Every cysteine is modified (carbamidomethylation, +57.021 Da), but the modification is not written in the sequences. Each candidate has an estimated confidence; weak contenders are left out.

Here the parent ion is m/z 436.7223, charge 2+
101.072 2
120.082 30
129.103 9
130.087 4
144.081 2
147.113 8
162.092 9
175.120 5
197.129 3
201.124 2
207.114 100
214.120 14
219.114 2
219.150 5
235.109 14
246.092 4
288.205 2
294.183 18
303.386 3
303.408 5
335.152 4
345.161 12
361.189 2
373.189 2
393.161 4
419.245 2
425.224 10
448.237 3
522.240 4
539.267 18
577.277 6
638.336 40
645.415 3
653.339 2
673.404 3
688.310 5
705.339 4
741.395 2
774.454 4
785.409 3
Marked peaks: 147.113 y1, 294.183 y2, 425.224 y3, 539.267 y4, 638.336 y5, 785.409 y6, 235.109 b2, 129.103 y1-H2O, 130.087 y1-NH3, 522.240 y4-NH3, 207.114 a2, 214.120 int. VN, 246.092 int. NM, 345.161 int. VNM, 361.189 int. FVN, 393.161 int. NMF, 120.082 F immonium
Sequences that fit:
1. SFVNMFK, probability 0.99
Modified residues: none | Elemental formula: C41H61N9O10S | Bond coverage: 6 of 6 | From protein: Uncharacterized protein, isoform A (CG5134, E1JGK8) | Position in protein: 59-65 | Protein's organism: Drosophila melanogaster | Observed mass: 871.430 Da

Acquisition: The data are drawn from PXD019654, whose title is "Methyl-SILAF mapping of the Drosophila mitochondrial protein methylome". Source organism: Drosophila melanogaster. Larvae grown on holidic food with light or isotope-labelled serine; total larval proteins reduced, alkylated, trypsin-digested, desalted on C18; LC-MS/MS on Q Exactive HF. The protease used was trypsin. Peptides were fragmented with HCD.